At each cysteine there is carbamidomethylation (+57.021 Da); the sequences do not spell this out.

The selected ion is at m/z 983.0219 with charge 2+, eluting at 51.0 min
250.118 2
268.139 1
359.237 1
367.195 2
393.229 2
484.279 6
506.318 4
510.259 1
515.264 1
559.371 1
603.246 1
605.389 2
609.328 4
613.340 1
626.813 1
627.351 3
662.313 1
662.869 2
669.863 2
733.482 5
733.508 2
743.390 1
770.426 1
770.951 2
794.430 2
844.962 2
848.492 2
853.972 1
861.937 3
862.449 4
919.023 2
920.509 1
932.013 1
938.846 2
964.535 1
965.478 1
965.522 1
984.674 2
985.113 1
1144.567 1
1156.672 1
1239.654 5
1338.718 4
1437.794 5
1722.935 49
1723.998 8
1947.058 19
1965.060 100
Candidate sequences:
1. EIPSTVVFEDDKVLAFR, 99%
Calculated monoisotopic mass: 1964.0255 Da; Mass error: +1.9 ppm; Bonds covered: 9 of 16; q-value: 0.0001; Residues whose order the peaks leave open: E1-I2, P3-T5, F8-D10, A15-R17
Labelled peaks: y(3) = 393.229; y(4) = 506.318; b(5)-H2O = 510.259; y(5) = 605.389; b(6)-H2O = 609.328; b(6) = 627.351; y(11)++ = 669.863; y(6) = 733.482; y(7) = 848.492; y(10) = 1239.654; y(11) = 1338.718; y(12) = 1437.794; y(15) = 1722.935; precursor = 1965.060

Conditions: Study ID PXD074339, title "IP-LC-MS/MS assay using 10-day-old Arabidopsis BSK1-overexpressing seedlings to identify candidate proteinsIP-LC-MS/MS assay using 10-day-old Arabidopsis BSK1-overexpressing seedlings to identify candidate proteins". organism=Arabidopsis thaliana. Conditions of this sample: material: seedlings; time: 10 days; extract: anti-GFP immunoprecipitation. Proteins were cut into peptides with trypsin. Fragment spectra were generated by CID and measured on timsTOF Pro.